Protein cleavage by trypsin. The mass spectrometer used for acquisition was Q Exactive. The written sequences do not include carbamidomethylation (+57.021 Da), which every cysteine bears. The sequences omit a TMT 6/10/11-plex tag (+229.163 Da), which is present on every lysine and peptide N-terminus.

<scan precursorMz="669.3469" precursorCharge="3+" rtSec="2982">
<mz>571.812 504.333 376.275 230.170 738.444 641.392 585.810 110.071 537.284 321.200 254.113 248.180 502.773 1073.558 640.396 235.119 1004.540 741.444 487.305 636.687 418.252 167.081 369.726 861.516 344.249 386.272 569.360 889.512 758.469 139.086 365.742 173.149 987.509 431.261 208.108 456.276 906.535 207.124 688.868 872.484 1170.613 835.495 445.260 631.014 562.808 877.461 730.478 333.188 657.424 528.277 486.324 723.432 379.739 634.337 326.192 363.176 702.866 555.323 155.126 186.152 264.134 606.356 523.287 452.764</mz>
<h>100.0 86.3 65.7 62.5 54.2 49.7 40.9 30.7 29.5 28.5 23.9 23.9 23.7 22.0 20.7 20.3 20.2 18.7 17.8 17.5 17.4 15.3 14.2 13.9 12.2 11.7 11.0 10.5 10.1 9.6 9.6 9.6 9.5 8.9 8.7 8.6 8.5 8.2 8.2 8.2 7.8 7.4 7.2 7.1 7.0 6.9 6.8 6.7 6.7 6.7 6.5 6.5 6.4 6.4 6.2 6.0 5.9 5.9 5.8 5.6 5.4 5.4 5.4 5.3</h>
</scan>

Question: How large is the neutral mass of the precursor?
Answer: 2005.019 Da, obtained as 3 × (m/z − 1.00728).

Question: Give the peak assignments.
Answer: 504.333 y2 | 376.275 y1 | 230.170 cleaved tag | 738.444 y4 | 641.392 y3 | 585.810 b9-H3PO4(2+) | 110.071 H immonium | 537.284 b8-H3PO4(2+) | 321.200 y3(2+) | 502.773 b7(2+) | 1073.558 b8-H3PO4 | 640.396 b4-NH3 | 235.119 internal-PH | 1004.540 b7 | 741.444 b5-NH3 | 487.305 y2-NH3 | 636.687 precursor-H3PO4(3+) | 418.252 y5(2+) | 369.726 y4(2+) | 861.516 a6 | 386.272 b1 | 569.360 b3-NH3 | 889.512 b6 | 758.469 b5 | 987.509 b7-NH3 | 456.276 b2-NH3 | 207.124 internal-PH-CO | 872.484 b6-NH3 | 1170.613 b9-H3PO4 | 835.495 y5 | 445.260 b6(2+) | 730.478 a5 | 657.424 b4 | 486.324 y2-H2O | 379.739 b5(2+) | 634.337 b10-H3PO4(2+) | 363.176 internal-PHQ | 702.866 b11-H3PO4(2+) | 452.764 y6-H3PO4(2+)

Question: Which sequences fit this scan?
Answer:
* RSLATMDS[Phospho]PPHQK, 0.99

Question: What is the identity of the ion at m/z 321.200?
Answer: The peak at m/z 321.200 belongs to y3(2+), i.e. the last 3 residues (HQK), charge 2+.

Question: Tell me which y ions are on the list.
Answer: y1, y2, y3, y4 and y5.

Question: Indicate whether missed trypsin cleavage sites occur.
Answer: Number missed: 1, directly after R1.

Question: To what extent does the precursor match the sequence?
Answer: m/z calculated: 669.3480. Resulting error: -1.7 ppm.